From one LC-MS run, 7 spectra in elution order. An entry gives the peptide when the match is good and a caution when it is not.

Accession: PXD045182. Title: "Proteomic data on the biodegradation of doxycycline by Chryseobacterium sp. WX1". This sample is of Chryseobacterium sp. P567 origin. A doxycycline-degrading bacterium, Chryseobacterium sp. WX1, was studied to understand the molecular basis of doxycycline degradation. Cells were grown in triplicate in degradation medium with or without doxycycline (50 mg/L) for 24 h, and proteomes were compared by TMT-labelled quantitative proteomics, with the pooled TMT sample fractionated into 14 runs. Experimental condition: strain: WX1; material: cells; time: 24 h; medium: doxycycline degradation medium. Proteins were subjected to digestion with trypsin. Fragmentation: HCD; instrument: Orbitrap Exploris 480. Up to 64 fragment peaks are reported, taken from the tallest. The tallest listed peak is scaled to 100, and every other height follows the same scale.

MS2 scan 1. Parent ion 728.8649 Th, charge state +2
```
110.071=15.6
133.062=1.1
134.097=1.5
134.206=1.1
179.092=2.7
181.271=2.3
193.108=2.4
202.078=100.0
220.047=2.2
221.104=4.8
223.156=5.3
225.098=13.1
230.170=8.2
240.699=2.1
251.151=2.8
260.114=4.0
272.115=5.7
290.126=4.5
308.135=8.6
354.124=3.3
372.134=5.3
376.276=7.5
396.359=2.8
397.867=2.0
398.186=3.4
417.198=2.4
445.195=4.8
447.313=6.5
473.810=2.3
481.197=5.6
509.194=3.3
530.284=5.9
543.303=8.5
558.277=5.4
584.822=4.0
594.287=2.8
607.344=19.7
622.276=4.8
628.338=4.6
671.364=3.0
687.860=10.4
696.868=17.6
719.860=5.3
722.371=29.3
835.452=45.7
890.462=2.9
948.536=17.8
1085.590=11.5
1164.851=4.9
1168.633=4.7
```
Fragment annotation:
m/z 835.452: y5
m/z 722.371: y4
m/z 607.344: y3
m/z 948.536: y6
m/z 696.868: p-CH4SO²⁺
m/z 110.071: imm H
m/z 225.098: b2
m/z 1085.590: y7
m/z 308.135: b3-CH4SO
m/z 543.303: y7²⁺
m/z 230.170: tag ion
m/z 376.276: y1
m/z 447.313: y2
m/z 481.197: a4
m/z 558.277: b5-CH4SO
m/z 223.156: internal HI-CO
m/z 372.134: b3
m/z 719.860: p-H2O²⁺
m/z 622.276: b5
m/z 445.195: b4-CH4SO
m/z 1168.633: y8-CH4SO
m/z 398.186: internal M[+15.9949]HI
m/z 354.124: b3-H2O
m/z 509.194: b4
m/z 671.364: b6-CH4SO
m/z 251.151: internal HI
Rank 1: HSM[+15.9949]HIIDC[+57.0215]AK[+229.1629] (0.99)

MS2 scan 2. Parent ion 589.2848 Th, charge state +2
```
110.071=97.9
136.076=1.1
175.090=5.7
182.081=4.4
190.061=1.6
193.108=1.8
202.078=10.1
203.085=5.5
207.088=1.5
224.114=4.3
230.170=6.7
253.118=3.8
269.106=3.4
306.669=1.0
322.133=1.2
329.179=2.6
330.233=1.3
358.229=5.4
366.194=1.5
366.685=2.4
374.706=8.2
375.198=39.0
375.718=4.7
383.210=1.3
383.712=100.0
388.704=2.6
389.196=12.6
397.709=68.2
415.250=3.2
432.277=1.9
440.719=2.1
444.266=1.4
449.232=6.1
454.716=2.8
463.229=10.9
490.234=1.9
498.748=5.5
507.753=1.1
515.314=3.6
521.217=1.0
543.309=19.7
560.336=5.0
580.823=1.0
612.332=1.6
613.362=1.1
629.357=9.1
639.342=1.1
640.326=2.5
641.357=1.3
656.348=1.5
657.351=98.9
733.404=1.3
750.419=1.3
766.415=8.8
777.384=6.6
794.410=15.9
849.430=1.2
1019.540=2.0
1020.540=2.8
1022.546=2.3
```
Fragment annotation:
m/z 657.351: b4
m/z 110.071: imm H
m/z 397.709: b5²⁺
m/z 543.309: b3
m/z 794.410: b5
m/z 389.196: b5-NH3²⁺
m/z 463.229: b6²⁺
m/z 629.357: a4
m/z 766.415: a5
m/z 230.170: tag ion
m/z 777.384: b5-NH3
m/z 175.090: internal MA-CO
m/z 203.085: internal MA
m/z 498.748: b7²⁺
m/z 358.229: b1
m/z 182.081: y1
m/z 253.118: y2
m/z 515.314: a3
m/z 269.106: internal HM
m/z 415.250: b2
m/z 454.716: b6-NH3²⁺
m/z 388.704: b5-H2O²⁺
m/z 640.326: b4-NH3
m/z 490.234: b7-NH3²⁺
m/z 330.233: a1
m/z 639.342: b4-H2O
m/z 136.076: imm Y
m/z 521.217: y4
Rank 1: [+229.1629]-QGQNHMAY (0.99)

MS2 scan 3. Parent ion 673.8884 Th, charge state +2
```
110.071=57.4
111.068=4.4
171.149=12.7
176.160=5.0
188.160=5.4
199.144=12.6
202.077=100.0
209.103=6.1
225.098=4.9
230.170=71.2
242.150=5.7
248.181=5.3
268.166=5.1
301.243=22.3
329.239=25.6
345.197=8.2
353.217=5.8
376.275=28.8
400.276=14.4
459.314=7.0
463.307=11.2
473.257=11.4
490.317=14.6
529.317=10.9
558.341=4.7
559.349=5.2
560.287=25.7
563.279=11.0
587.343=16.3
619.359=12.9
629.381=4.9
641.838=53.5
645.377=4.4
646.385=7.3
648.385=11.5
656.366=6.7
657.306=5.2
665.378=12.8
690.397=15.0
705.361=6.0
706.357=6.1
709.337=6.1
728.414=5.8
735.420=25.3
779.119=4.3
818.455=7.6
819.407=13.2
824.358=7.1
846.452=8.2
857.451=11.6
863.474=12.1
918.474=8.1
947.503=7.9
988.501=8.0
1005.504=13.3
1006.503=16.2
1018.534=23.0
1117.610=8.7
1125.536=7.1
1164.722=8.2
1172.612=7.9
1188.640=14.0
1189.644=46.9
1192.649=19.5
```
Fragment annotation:
m/z 230.170: tag ion
m/z 376.275: y1
m/z 329.239: b1
m/z 1018.534: y7
m/z 301.243: a1
m/z 690.397: y4
m/z 490.317: y2
m/z 400.276: b2
m/z 619.359: y3
m/z 665.378: p-NH3²⁺
m/z 857.451: b6
m/z 529.317: b3
m/z 947.503: y6
m/z 818.455: y5
m/z 728.414: b5
Rank 1: [+229.1629]-VAEQAENK[+229.1629] (0.99)

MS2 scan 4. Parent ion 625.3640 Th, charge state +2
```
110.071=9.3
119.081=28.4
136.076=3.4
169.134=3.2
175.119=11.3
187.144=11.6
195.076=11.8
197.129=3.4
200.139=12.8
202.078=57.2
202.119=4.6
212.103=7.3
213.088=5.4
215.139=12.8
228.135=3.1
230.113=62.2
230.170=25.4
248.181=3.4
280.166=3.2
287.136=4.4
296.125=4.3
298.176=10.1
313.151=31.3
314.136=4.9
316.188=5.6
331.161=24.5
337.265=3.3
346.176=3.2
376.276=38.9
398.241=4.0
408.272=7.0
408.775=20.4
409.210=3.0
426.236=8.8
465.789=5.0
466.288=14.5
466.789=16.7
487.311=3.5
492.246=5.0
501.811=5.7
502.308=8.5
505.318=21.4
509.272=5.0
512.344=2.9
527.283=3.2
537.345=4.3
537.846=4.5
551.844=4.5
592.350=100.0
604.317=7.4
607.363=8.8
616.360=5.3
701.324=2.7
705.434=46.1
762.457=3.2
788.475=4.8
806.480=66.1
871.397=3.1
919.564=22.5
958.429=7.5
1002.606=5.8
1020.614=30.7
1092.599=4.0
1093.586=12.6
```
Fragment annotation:
m/z 592.350: y3
m/z 806.480: y5
m/z 230.113: b2
m/z 705.434: y4
m/z 376.276: y1
m/z 313.151: b3-H2O
m/z 1020.614: y7
m/z 230.170: tag ion
m/z 331.161: b3
m/z 919.564: y6
m/z 505.318: y2
m/z 215.139: internal TL
m/z 187.144: internal TL-CO
m/z 298.176: internal TLT-H2O
m/z 426.236: b4-H2O
m/z 212.103: b2-H2O
m/z 1002.606: y7-H2O
m/z 316.188: internal TLT
m/z 213.088: b2-NH3
m/z 616.360: p-H2O²⁺
m/z 314.136: b3-NH3
m/z 788.475: y5-H2O
m/z 202.119: a2
m/z 487.311: y2-H2O
m/z 197.129: internal TL-H2O
m/z 527.283: b5-H2O
Rank 1: TQTLTISEK[+229.1629] (0.99)

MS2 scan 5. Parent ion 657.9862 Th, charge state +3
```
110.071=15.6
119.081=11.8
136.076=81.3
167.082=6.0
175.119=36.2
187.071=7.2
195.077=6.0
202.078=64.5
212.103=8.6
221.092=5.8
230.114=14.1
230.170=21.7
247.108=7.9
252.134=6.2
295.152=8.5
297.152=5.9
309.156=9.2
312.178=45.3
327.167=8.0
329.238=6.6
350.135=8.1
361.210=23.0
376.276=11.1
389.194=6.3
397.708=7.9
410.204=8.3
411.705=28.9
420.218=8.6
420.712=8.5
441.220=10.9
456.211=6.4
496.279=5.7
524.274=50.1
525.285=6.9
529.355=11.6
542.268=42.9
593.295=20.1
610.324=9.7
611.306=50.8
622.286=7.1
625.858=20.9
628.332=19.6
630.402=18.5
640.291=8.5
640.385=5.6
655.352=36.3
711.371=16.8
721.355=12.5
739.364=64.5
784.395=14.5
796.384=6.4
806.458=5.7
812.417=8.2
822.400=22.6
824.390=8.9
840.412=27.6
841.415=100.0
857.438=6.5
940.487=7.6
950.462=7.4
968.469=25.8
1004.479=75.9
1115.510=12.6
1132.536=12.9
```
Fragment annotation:
m/z 841.415: y7
m/z 136.076: imm Y
m/z 1004.479: y8
m/z 739.364: b4
m/z 611.306: b3
m/z 312.178: y2
m/z 542.268: y4
m/z 655.352: y5
m/z 175.119: y1
m/z 840.412: b5
m/z 968.469: b6
m/z 822.400: b5-H2O
m/z 230.170: tag ion
m/z 593.295: b3-H2O
m/z 711.371: a4
m/z 110.071: imm H
m/z 784.395: y6
m/z 230.114: internal QT
m/z 1132.536: y9
m/z 1115.510: y9-NH3
m/z 721.355: b4-H2O
m/z 441.220: y3
m/z 824.390: y7-NH3
m/z 212.103: internal QT-H2O
m/z 295.152: y2-NH3
m/z 812.417: a5
m/z 350.135: internal YGE
m/z 950.462: b6-H2O
m/z 187.071: internal GE
m/z 221.092: internal YG
Rank 1: [+229.1629]-M[+15.9949]YAQTQYGEITEHR (0.99)

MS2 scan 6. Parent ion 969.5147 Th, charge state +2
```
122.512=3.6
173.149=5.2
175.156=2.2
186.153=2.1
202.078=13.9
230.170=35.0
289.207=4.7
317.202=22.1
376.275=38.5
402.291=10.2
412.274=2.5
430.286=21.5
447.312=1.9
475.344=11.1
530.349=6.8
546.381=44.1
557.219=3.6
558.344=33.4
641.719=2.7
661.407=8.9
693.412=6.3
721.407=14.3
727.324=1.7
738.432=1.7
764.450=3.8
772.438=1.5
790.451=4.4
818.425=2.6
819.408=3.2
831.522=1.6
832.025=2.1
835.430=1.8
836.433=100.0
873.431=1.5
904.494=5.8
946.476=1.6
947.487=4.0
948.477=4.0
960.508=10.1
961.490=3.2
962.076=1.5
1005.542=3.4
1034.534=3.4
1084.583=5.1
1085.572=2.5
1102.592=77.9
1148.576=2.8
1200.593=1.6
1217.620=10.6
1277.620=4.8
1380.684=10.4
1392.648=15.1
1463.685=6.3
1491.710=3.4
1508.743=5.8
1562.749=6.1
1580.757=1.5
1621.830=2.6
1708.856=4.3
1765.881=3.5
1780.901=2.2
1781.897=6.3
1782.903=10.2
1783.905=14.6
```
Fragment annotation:
m/z 836.433: b5
m/z 1102.592: y8
m/z 546.381: y3
m/z 376.275: y1
m/z 230.170: tag ion
m/z 558.344: b3
m/z 317.202: b1
m/z 430.286: b2
m/z 1392.648: b10
m/z 721.407: b4
m/z 475.344: y2
m/z 1217.620: y9
m/z 1380.684: y10
m/z 402.291: a2
m/z 960.508: p-H2O²⁺
m/z 661.407: y4
m/z 530.349: a3
m/z 693.412: a4
m/z 1463.685: b11
m/z 1562.749: b12
m/z 1508.743: y11
m/z 904.494: y6
m/z 1084.583: y8-H2O
m/z 1277.620: b9
m/z 289.207: a1
m/z 790.451: y5
m/z 557.219: internal PTNQ[+0.9840]D
m/z 1005.542: y7
m/z 1491.710: y11-NH3
m/z 1034.534: b7
m/z 819.408: b5-NH3
m/z 1148.576: b8
m/z 1621.830: y12
m/z 818.425: b5-H2O
m/z 412.274: b2-H2O
m/z 1085.572: y8-NH3
m/z 1200.593: y9-NH3
m/z 772.438: y5-H2O
Rank 1: [+229.1629]-SIQYDPTNQ[+0.9840]DAVK[+229.1629] (0.50) / [+229.1629]-SLQYDPTNQ[+0.9840]DAVK[+229.1629] (0.50)
The I/L forms fit the peaks equally well.

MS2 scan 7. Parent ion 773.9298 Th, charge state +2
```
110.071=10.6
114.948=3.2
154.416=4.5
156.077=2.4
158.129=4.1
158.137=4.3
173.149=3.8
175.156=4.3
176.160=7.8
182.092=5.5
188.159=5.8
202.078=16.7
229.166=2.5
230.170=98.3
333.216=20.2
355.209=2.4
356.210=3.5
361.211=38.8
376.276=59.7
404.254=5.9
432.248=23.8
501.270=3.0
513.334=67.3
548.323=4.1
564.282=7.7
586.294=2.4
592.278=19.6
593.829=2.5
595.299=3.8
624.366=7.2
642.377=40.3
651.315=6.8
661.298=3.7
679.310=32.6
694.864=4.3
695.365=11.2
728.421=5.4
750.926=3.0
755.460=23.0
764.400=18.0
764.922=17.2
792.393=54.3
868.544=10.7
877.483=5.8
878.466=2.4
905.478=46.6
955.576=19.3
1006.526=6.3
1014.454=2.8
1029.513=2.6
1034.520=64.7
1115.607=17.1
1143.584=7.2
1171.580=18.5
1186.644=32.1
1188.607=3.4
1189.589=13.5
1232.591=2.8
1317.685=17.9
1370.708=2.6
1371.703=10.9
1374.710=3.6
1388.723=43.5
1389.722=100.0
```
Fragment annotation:
m/z 230.170: tag ion
m/z 513.334: y2
m/z 1034.520: b7
m/z 376.276: y1
m/z 792.393: b5
m/z 905.478: b6
m/z 642.377: y3
m/z 361.211: b1
m/z 679.310: b4
m/z 1186.644: y8
m/z 432.248: b2
m/z 755.460: y4
m/z 333.216: a1
m/z 592.278: b3
m/z 955.576: y6
m/z 1171.580: b8
m/z 764.400: a5
m/z 764.922: p-H2O²⁺
m/z 1115.607: y7
m/z 868.544: y5
m/z 110.071: imm H
m/z 564.282: a3
m/z 624.366: y3-H2O
m/z 1143.584: a8
m/z 651.315: a4
m/z 1006.526: a7
m/z 404.254: a2
m/z 877.483: a6
m/z 661.298: b4-H2O
m/z 593.829: y8²⁺
m/z 586.294: b8²⁺
Rank 1: [+229.1629]-MAC[+57.0215]SLIEHK[+229.1629] (0.99)